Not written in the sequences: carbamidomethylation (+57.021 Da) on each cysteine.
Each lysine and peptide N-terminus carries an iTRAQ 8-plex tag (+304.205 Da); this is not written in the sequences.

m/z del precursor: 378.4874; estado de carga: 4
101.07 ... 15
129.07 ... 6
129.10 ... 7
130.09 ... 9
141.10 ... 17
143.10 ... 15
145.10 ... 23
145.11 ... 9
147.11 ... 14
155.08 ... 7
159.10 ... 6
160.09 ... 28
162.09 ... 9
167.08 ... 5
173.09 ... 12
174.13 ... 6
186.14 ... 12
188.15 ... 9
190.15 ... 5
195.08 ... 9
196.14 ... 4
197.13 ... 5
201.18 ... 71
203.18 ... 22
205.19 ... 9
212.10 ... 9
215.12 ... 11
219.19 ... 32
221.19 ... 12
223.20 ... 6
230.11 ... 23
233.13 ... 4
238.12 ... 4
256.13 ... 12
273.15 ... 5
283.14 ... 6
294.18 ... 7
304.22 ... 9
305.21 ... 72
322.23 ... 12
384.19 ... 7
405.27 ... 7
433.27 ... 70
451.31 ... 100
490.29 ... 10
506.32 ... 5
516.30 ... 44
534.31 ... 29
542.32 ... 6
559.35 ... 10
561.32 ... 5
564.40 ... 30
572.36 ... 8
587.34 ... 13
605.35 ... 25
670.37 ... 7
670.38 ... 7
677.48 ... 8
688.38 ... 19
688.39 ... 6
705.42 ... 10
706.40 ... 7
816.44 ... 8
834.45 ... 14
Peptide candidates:
1. QTATQLLK - very strong
PTMs: only the fixed ones; Molecular formula: C53[13C]14H119N17[15N]2O19; Monoisotopic mass: 1509.9340 Da; Mass error: -8.9 ppm; Share of listed intensity explained: 45%; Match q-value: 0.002; Measured neutral mass: 1509.920 Da; Order taken from the database: none
Assignments: 451.31 is y1, 564.40 is y2, 677.48 is y3, 433.27 is b1, 534.31 is b2, 605.35 is b3, 706.40 is b4, 834.45 is b5, 516.30 is b2-H2O, 587.34 is b3-H2O, 688.39 is b4-H2O, 816.44 is b5-H2O, 405.27 is a1, 506.32 is a2, 101.07 is Q immonium, 305.21 is intact tag

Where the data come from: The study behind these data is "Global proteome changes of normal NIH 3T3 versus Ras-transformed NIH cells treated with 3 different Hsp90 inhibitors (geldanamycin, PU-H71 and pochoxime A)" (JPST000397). organism=Mus musculus. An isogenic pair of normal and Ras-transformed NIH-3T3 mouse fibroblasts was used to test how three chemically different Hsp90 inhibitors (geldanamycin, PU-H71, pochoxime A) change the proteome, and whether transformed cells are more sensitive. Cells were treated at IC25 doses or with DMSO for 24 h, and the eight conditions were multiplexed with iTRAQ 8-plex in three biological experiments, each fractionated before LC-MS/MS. Sample details: material: cultured fibroblast cells; time: 24 h treatment; medium: DMEM with 10% fetal bovine serum; mixed in run: normal NIH-3T3 and Ras-transformed NIH-3T3 cells treated with vehicle (DMSO), geldanamycin, PU-H71 or pochoxime A. Protein cleavage by trypsin. Acquired on TripleTOF 5600.